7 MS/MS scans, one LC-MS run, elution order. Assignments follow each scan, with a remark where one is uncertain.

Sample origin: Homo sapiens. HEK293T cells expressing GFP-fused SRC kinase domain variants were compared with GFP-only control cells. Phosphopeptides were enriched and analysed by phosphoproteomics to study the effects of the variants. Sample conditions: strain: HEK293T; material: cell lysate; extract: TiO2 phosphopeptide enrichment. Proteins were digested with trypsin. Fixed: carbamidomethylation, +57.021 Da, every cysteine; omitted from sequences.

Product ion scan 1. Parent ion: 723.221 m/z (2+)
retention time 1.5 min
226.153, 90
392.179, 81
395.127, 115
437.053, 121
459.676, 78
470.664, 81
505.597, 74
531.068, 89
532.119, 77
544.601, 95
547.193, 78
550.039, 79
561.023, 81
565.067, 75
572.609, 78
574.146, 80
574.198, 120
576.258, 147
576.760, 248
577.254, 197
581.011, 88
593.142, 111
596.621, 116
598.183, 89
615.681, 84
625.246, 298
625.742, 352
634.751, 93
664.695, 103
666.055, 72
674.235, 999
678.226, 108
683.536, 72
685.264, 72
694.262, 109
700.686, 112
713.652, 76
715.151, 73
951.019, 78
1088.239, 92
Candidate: unassigned

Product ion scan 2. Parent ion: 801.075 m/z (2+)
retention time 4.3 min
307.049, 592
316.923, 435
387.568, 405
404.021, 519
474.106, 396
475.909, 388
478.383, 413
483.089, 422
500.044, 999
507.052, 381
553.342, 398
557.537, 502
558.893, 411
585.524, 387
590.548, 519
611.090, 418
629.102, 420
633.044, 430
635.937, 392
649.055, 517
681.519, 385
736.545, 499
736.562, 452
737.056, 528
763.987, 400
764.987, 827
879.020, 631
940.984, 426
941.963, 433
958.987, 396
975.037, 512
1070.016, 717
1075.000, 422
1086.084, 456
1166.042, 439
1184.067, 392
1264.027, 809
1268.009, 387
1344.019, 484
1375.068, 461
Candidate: unknown

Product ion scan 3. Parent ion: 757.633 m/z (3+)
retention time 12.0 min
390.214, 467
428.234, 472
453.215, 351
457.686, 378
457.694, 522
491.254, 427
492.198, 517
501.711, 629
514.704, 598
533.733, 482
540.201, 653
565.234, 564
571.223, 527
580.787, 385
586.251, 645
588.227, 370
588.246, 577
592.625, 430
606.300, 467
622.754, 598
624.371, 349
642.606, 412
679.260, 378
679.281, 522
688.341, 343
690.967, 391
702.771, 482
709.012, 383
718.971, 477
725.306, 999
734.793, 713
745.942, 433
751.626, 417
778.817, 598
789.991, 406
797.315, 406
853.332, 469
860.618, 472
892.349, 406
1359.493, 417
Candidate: HLDGEEDGSSDQSQAS[Phospho]GTTGGR
Posterior probability: 85%
Other contenders: anything else, 15%
Mods: phosphorylation on S16
Formula: C83H132N29O44P
Monoisotopic mass: 2269.8721 Da
From protein: Melanoma-associated antigen D2 (MAGED2, Q9UNF1)
Position in protein: 182-203
Organism: Homo sapiens
Explained peaks:
390.214, 467 <y4>
428.234, 472 <?>
453.215, 351 <?>
457.686, 378 <y9^2>
457.694, 522 <?>
491.254, 427 <y5>
492.198, 517 <y10-H2O^2>
501.711, 629 <?>
514.704, 598 <?>
533.733, 482 <?>
540.201, 653 <?>
565.234, 564 <y11^2>
571.223, 527 <?>
580.787, 385 <?>
586.251, 645 <?>
588.227, 370 <?>
588.246, 577 <?>
592.625, 430 <?>
606.300, 467 <?>
622.754, 598 <y12^2>
624.371, 349 <?>
642.606, 412 <?>
679.260, 378 <b13^2>
679.281, 522 <?>
688.341, 343 <y8-H3PO4>
690.967, 391 <?>
702.771, 482 <?>
709.012, 383 <?>
718.971, 477 <?>
725.306, 999 <?>
734.793, 713 <?>
745.942, 433 <?>
751.626, 417 <prec-H2O^3>
778.817, 598 <b15^2>
789.991, 406 <?>
797.315, 406 <?>
853.332, 469 <b8>
860.618, 472 <?>
892.349, 406 <b18-H3PO4^2>
1359.493, 417 <?>

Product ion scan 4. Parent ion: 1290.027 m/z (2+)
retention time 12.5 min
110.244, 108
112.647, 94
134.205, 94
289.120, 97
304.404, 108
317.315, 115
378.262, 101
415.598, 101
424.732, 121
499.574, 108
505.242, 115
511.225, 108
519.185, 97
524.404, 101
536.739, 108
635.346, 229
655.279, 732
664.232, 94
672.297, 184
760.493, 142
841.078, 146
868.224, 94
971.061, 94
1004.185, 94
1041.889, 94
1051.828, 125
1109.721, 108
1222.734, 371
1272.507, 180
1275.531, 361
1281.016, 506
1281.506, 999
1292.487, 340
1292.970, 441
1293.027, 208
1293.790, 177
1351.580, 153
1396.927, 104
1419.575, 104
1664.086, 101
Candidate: no confident match

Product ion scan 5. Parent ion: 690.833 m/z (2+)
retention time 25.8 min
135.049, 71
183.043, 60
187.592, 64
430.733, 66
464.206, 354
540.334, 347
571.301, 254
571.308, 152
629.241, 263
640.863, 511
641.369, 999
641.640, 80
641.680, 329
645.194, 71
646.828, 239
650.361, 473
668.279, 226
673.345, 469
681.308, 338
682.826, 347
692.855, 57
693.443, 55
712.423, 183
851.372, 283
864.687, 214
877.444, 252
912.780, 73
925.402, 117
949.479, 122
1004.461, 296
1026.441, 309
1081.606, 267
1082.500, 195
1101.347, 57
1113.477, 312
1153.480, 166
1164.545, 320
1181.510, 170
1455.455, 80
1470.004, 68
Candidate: no peptide assigned

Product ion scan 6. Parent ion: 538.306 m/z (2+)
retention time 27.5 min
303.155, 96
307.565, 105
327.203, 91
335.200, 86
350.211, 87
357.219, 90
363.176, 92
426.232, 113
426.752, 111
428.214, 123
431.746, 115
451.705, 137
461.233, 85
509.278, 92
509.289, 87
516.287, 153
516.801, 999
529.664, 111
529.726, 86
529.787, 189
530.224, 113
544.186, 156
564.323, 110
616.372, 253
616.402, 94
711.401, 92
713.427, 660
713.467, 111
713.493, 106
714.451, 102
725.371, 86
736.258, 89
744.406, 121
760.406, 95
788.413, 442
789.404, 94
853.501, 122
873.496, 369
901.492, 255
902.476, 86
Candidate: unidentified

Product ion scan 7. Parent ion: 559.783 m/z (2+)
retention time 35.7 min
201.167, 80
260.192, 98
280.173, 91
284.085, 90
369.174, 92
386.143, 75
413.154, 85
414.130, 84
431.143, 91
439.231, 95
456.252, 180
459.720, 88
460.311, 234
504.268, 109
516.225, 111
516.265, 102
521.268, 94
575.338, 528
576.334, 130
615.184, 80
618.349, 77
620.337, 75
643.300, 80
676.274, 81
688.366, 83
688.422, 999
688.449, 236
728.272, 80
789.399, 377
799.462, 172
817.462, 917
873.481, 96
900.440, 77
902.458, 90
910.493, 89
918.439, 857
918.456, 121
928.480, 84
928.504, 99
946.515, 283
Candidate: SLEGDLEDLK
Posterior probability: 90%
Mods: none
Formula: C47H79N11O20
Monoisotopic mass: 1117.5503 Da
From protein: Lamin-B1 (LMNB1, P20700)
Position in protein: 158-167
Organism: Homo sapiens
Explained peaks:
201.167, 80 <?>
260.192, 98 <y2>
280.173, 91 <?>
284.085, 90 <?>
369.174, 92 <b4-H2O>
386.143, 75 <?>
413.154, 85 <?>
414.130, 84 <?>
431.143, 91 <?>
439.231, 95 <?>
456.252, 180 <?>
459.720, 88 <y8^2>
460.311, 234 <?>
504.268, 109 <y4>
516.225, 111 <?>
516.265, 102 <y9^2>
521.268, 94 <?>
575.338, 528 <?>
576.334, 130 <?>
615.184, 80 <?>
618.349, 77 <?>
620.337, 75 <?>
643.300, 80 <?>
676.274, 81 <?>
688.366, 83 <?>
688.422, 999 <?>
688.449, 236 <?>
728.272, 80 <?>
789.399, 377 <y7>
799.462, 172 <?>
817.462, 917 <?>
873.481, 96 <?>
900.440, 77 <y8-H2O>
902.458, 90 <?>
910.493, 89 <?>
918.439, 857 <y8>
918.456, 121 <?>
928.480, 84 <?>
928.504, 99 <?>
946.515, 283 <?>
Probably mixed in: GDEELDSLIK, charge 2, m/z 559.78; its peaks: y4 460.311, y5 575.338, y6 688.422, y7 817.462